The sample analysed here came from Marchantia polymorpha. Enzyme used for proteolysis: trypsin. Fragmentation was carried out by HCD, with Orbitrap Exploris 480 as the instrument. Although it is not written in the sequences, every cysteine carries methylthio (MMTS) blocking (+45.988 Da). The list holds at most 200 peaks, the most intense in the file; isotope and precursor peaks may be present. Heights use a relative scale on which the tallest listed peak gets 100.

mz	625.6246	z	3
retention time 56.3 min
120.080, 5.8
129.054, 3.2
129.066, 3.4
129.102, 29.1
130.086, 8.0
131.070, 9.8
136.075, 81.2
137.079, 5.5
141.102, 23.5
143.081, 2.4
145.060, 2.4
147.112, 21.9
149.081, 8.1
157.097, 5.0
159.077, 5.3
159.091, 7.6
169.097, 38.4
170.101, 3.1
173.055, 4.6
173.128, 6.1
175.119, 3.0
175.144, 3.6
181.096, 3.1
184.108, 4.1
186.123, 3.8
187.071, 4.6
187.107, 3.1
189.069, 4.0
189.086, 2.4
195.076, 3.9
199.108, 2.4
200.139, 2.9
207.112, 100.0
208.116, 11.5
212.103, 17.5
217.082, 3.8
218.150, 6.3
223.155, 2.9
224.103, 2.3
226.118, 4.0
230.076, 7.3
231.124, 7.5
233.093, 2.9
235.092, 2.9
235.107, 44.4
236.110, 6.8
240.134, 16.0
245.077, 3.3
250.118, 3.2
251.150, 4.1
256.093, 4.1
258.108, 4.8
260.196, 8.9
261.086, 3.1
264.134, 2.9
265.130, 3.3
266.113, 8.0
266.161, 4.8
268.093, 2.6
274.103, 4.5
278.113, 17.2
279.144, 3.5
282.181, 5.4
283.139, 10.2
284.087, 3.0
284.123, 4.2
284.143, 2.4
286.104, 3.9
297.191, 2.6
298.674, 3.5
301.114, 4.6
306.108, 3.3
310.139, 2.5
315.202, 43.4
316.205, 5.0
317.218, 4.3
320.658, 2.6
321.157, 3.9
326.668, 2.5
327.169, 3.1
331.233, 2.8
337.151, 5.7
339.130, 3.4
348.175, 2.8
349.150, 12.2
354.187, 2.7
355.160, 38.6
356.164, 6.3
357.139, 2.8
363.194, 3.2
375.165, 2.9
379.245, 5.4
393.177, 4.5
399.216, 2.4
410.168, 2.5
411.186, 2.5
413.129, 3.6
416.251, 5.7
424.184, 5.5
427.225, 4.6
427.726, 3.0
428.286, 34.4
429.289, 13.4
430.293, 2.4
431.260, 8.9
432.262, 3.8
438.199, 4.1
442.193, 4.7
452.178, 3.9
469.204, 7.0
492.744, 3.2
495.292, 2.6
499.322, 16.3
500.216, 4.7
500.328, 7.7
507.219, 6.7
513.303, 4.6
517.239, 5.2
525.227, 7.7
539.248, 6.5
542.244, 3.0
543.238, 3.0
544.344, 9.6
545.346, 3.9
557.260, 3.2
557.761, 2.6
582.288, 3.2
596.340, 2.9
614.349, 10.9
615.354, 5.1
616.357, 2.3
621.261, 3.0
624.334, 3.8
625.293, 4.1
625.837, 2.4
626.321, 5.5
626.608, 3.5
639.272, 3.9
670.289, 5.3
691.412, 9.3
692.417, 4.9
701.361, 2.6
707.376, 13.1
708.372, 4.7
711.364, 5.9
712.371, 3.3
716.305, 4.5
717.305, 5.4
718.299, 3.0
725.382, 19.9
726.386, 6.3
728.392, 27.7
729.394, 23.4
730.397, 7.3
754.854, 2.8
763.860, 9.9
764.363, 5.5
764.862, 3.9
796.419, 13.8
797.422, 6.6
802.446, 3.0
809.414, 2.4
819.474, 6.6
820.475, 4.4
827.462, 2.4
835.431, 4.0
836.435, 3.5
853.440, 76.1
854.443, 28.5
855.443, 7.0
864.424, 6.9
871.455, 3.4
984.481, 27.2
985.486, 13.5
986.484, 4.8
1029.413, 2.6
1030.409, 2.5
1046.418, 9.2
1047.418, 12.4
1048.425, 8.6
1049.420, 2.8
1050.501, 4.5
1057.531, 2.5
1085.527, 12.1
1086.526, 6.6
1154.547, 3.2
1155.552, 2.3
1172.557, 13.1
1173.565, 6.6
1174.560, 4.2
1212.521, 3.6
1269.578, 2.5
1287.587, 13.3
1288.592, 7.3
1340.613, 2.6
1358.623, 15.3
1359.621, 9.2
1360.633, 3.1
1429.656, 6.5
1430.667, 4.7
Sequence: unassigned